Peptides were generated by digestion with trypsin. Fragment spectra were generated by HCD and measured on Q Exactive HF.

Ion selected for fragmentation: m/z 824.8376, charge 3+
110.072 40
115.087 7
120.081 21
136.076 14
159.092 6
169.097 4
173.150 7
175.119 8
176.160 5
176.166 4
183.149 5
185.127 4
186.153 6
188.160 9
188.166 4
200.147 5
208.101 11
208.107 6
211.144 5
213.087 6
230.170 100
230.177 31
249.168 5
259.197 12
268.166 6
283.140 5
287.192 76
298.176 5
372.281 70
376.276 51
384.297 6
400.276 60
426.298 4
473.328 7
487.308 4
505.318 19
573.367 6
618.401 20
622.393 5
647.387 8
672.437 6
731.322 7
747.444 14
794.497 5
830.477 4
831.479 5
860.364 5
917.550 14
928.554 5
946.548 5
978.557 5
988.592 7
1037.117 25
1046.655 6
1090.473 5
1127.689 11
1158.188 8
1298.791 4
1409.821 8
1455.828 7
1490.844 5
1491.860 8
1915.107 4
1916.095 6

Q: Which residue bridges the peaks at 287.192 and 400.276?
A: The peaks are 113.084 apart, matching leucine or isoleucine (L/I) with residue mass 113.084.

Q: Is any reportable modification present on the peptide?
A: Yes: a TMT 6/10/11-plex tag on the N-terminus and a TMT 6/10/11-plex tag on K19.

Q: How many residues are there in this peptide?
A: Residues: 19.

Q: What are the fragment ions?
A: y1 +K(tmt) at 376.276, y2 +E at 505.318, y3 +I at 618.401, y4 +E at 747.444, y6 +GI at 917.550, y8 +PL at 1127.689, y11 +PAN at 1409.821, y16²⁺ at 988.592, y17²⁺ +P at 1037.117, b1 +(tmt)-G at 287.192, b2 +I at 400.276, b6 at 794.497, y2-H2O at 487.308, b8-NH3 at 1046.655, a1 at 259.197, a2 at 372.281, internal PA at 169.097, internal IP-CO at 183.149, internal IP at 211.144, internal PLG at 268.166, internal PAN at 283.140, internal PLS at 298.176, intact tag at 230.170

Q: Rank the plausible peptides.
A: (tmt)-GIPPLSLRPANPLGIEIEK(tmt)
Estimated probability: 0.99
Alternative assignments: n/a

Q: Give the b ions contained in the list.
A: b1, b2 and b6.